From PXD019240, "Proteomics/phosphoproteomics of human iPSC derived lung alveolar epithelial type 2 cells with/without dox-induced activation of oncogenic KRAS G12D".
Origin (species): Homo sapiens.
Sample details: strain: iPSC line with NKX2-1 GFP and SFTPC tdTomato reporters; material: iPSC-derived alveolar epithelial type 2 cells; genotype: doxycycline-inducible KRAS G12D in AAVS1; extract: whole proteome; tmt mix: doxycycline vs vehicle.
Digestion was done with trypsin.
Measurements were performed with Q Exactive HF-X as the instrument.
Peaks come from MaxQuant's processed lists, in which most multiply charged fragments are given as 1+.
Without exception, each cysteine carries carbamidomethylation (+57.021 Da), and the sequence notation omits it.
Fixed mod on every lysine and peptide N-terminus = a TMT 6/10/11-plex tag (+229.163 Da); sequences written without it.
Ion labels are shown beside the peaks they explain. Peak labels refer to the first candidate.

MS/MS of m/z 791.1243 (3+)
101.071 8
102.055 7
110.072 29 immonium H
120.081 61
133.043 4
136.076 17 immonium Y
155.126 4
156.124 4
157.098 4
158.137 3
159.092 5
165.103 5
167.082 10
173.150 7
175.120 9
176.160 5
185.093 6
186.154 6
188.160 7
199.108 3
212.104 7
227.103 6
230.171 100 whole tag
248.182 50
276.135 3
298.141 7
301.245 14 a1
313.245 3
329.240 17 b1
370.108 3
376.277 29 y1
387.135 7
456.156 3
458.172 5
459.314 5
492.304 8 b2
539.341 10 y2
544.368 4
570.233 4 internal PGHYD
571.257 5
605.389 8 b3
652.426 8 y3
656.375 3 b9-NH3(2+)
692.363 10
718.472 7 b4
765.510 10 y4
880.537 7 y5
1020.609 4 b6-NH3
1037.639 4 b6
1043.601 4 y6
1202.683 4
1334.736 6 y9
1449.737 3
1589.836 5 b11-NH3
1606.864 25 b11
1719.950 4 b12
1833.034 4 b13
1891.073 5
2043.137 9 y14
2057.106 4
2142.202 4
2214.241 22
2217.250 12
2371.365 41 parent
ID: VYLLYRPGHYDILYK
Match probability: 99%
Elemental formula: C110[13C]8H177N23[15N]2O26; Calculated mass: 2370.3506 Da; Mass error: +0.2 ppm; Share of listed intensity explained: 53%; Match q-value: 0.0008; From protein: Ubiquitin thioesterase OTUB1 (OTUB1, Q96FW1); Protein positions: 257-271; Measured neutral mass: 2370.351 Da; Residues the ladder does not order: Y5-R6, P7-H9